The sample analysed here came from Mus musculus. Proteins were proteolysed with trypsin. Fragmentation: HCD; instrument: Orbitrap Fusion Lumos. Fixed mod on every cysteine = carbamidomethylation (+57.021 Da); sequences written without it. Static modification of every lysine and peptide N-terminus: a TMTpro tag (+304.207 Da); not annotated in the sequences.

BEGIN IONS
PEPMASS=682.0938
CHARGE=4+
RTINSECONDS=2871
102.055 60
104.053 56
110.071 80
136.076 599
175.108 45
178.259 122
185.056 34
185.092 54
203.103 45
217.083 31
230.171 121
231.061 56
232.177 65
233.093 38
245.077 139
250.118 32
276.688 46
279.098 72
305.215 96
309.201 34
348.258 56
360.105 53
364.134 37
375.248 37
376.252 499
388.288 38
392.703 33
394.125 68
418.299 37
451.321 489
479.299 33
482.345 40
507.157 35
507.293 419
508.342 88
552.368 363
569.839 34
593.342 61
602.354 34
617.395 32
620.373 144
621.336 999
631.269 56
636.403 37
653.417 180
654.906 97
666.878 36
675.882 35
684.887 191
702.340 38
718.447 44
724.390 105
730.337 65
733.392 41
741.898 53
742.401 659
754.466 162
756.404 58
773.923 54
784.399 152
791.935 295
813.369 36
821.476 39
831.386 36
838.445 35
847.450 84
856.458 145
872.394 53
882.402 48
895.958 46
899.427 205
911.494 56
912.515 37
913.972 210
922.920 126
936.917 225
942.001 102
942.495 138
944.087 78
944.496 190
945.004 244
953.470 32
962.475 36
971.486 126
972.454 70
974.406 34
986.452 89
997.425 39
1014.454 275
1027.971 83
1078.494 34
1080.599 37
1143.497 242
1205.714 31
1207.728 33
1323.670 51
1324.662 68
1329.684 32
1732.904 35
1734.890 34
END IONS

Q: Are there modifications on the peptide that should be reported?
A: No, none to report.

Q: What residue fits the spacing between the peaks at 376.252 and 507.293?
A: The step is 131.041; methionine (M) has residue mass 131.040 and matches it.

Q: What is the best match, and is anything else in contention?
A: AMNYDDEVDETREVTTTK
P(correct): 0.99

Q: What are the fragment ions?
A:
- 451.321: y1
- 552.368: y2
- 276.688: y2^2
- 653.417: y3
- 754.466: y4
- 569.839: y7^2
- 620.373: y8^2
- 684.887: y9^2
- 742.401: y10^2
- 791.935: y11^2
- 856.458: y12^2
- 913.972: y13^2
- 971.486: y14^2
- 702.340: y15^3
- 376.252: b1
- 507.293: b2
- 621.336: b3
- 784.399: b4
- 899.427: b5
- 1014.454: b6
- 1143.497: b7
- 872.394: b12^2
- 936.917: b13^2
- 986.452: b14^2
- 675.882: y9-18^2
- 733.392: y10-18^2
- 847.450: y12-18^2
- 962.475: y14-18^2
- 882.402: b5-17
- 997.425: b6-17
- 1027.971: b15-18^2
- 1078.494: b16-18^2
- 348.258: a1
- 479.299: a2
- 593.342: a3
- 756.404: a4
- 175.108: internal TT-28
- 185.092: internal TT-18
- 203.103: internal TT
- 217.083: internal DE-28
- 231.061: internal DD
- 245.077: internal DE
- 279.098: internal YD
- 360.105: internal DDE
- 394.125: internal YDD
- 102.055: immonium E
- 104.053: immonium M
- 136.076: immonium Y
- 305.215: tag ion

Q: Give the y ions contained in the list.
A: y1, y2, y3, y4, y7, y8, y9, y10, y11, y12, y13, y14 and y15.

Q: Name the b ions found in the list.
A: b1, b2, b3, b4, b5, b6, b7, b12, b13 and b14.

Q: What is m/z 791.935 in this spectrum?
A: The m/z 791.935 peak is y11^2, meaning the last 11 residues (VDETREVTTTK), charge 2+.